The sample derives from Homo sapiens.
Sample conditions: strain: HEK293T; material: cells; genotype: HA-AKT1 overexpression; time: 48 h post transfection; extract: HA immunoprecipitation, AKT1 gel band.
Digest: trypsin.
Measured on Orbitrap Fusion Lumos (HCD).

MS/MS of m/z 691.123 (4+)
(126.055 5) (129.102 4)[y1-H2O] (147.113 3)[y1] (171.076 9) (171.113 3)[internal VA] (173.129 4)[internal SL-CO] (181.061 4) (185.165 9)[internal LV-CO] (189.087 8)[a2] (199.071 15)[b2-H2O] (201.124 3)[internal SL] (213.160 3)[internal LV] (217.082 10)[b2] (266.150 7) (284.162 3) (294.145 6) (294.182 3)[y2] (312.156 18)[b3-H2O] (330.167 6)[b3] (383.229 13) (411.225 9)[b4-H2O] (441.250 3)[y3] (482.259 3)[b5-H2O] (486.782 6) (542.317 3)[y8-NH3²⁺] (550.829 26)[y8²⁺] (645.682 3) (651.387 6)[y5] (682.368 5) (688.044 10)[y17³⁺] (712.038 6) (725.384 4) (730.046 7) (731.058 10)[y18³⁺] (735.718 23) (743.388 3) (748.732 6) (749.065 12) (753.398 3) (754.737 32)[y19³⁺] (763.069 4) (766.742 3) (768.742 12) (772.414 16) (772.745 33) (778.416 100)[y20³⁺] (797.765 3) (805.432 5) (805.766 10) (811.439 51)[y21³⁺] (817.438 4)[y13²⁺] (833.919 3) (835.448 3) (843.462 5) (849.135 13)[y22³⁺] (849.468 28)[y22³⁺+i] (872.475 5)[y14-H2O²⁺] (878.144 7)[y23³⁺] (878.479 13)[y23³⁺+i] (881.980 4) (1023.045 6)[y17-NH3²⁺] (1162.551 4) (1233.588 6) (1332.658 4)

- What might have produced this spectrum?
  {"ESLVAAESGRKPYTGDRRHPIFFK": "very strong, 99%"}